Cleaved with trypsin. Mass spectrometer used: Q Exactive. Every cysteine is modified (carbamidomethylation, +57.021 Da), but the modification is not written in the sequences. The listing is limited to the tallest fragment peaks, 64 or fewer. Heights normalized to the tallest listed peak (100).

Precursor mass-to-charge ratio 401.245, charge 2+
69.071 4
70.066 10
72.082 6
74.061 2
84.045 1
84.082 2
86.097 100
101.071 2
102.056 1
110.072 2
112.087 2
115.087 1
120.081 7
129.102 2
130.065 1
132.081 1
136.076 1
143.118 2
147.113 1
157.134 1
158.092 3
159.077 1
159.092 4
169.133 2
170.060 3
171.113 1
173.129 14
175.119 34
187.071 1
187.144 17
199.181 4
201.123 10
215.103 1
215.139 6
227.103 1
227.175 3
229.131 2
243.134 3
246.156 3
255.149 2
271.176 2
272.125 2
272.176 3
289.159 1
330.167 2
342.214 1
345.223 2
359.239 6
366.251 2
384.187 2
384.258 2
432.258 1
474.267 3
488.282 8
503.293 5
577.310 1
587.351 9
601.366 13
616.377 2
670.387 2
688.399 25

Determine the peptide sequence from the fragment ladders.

The precursor ion at m/z 401.245 carries charge 2+, so its neutral mass is 800.475 Da.

y ladder (C-terminus first), start = water + proton (19.018):
y1 175.119: +156.101 = R
y2 246.156: +71.037 = A
y3 359.239: +113.083 = L/I
y4 488.282: +129.043 = E
y5 601.366: +113.084 = L/I
y6 688.399: +87.033 = S
Step from the final y ion to the whole peptide (MH+): 113.08 = L/I

Assigned peptide ISLELAR, theoretical mass 800.476 Da. The steps do not tell L from I, so the letters chosen there are not shown by the ladders.

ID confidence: near certain
Assignments:
84.045,E-H2O immonium
86.097,L/I immonium
102.056,E immonium
112.087,R-NH3 immonium
158.092,y1-NH3
173.129,a2
175.119,y1
201.123,b2
215.139,int LE-CO
229.131,y2-NH3
243.134,int LE
246.156,y2
330.167,int SLE
342.214,y3-NH3
359.239,y3
488.282,y4
601.366,y5
670.387,y6-H2O
688.399,y6